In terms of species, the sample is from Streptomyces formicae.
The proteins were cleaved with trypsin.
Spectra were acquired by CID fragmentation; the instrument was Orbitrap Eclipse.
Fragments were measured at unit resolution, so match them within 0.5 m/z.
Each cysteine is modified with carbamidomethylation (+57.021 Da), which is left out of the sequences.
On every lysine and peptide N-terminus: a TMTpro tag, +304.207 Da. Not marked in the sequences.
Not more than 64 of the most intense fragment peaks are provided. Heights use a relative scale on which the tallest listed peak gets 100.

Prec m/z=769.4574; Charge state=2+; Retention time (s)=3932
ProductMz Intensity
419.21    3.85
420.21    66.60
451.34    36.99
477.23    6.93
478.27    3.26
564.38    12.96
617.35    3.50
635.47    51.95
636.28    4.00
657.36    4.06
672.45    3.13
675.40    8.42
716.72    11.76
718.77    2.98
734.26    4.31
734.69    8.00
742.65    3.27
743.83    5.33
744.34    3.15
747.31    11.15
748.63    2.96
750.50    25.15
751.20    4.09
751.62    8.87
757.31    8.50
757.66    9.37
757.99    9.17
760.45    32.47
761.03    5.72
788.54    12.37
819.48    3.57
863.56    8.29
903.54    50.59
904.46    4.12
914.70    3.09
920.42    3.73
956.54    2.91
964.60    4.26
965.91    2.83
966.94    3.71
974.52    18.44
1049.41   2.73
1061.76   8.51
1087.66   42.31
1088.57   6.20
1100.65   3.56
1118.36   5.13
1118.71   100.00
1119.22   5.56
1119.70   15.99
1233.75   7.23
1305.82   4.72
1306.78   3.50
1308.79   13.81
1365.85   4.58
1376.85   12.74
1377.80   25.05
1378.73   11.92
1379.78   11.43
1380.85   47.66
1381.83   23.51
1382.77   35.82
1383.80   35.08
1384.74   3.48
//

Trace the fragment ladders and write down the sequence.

Precursor m/z 769.4574 at 2+ works out to 1536.900 Da neutral mass.

Reading from the C-terminal end, the y series starts at water plus a proton (19.018):
y1 451.34: +432.32 = K(+304.21)
y2 564.38: +113.04 = L/I
y3 635.47: +71.09 = A
y4 750.50: +115.03 = D
y5 863.56: +113.06 = L/I
y6 964.60: +101.04 = T
y7 1061.76: +97.16 = P
y8 1118.71: +56.95 = G
Intact peptide (MH+) less the final y ion: 419.20 = D with the terminal +304.21

Start at 1.007 (a proton) and follow the b series from the N-terminus:
b1 420.21: +419.20 = D with the terminal +304.21
b2 477.23: +57.02 = G
b4 675.40: +198.17 = a gap that fits P + T, or V + V (order open)
b5 788.54: +113.14 = L/I
b6 903.54: +115.00 = D
b7 974.52: +70.98 = A
b8 1087.66: +113.14 = L/I
Gap between the last b ion and the whole peptide (MH+, less water): 432.24 = K(+304.21)

The peptide assignment is DGPTIDAIK, for which the calculated mass is 1536.901 Da. The ladders do not distinguish L from I.

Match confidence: firm
Fragment ions:
b1: 420.21
y1: 451.34
b2: 477.23
y2: 564.38
y3: 635.47
y3 isotope: 636.28
b4-H2O: 657.36
b4: 675.40
y4: 750.50
precursor-H2O 2+: 760.45
b5: 788.54
y5: 863.56
b6: 903.54
b6 isotope: 904.46
b7-H2O: 956.54
y6: 964.60
b7: 974.52
y7: 1061.76
b8: 1087.66
b8 isotope: 1088.57
y8-H2O: 1100.65
y8: 1118.71